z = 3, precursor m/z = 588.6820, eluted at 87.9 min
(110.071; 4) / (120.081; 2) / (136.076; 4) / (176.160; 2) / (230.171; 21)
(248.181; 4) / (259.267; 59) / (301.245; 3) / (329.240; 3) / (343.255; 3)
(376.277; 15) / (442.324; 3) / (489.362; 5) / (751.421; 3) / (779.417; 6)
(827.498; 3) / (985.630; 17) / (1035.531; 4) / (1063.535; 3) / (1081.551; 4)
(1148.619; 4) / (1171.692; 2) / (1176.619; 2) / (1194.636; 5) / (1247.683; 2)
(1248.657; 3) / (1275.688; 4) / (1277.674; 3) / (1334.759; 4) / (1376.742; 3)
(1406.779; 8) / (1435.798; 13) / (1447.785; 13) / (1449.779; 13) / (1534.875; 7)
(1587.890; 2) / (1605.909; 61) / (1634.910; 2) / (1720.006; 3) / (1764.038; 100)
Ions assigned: none
Ranking: unknown
Observed mass: 1763.024 Da

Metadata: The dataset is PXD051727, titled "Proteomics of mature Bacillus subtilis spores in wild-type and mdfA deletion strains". Sample from Bacillus subtilis PY79. Experimental condition: strain: PY79; material: mature spores; extract: high pH reversed-phase peptide fraction; fraction: 6. The digestion used trypsin. The peptides were measured on Orbitrap Fusion.